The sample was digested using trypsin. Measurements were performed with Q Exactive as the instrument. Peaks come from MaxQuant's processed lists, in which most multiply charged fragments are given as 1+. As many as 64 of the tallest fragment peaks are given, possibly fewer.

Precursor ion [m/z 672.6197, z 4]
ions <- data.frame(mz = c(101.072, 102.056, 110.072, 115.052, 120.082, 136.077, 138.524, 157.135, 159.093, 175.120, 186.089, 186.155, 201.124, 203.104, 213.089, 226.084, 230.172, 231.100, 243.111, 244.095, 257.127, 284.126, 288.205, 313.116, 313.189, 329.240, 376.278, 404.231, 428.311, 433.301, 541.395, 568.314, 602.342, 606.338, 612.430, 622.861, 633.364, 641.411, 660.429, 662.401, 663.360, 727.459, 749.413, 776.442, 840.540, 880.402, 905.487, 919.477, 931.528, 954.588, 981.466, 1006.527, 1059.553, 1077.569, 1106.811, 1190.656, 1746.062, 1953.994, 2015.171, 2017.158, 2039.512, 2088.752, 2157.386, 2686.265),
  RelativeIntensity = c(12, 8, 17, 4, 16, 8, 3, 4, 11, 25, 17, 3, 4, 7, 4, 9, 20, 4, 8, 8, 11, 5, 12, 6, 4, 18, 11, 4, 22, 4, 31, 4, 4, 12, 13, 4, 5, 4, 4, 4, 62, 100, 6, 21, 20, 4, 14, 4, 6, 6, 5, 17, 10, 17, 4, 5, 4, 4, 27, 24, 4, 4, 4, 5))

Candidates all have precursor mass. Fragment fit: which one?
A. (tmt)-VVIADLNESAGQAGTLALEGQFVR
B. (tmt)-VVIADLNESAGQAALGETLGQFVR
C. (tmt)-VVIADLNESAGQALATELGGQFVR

Best fit: C
The counts of b and y ions that match are 10 for A, 11 for B and 15 for C.

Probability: 0.99
What each peak is: 175.120 is y1; 606.338 is y5; 663.360 is y6; 776.442 is y7; 905.487 is y8; 1006.527 is y9; 1077.569 is y10; 1190.656 is y11; 329.240 is b1; 428.311 is b2; 541.395 is b3; 612.430 is b4; 727.459 is b5; 840.540 is b6; 954.588 is b7; 404.231 is y3-NH3; 1059.553 is y10-H2O; 115.052 is internal GG; 186.089 is internal GQ; 203.104 is internal TE-CO; 213.089 is internal TE-H2O; 226.084 is internal NE-H2O; 231.100 is internal TE; 243.111 is internal GGQ; 244.095 is internal NE; 257.127 is internal AGQ; 313.189 is internal QAL; 101.072 is imm. Q; 102.056 is imm. E; 120.082 is imm. F; 230.172 is intact tag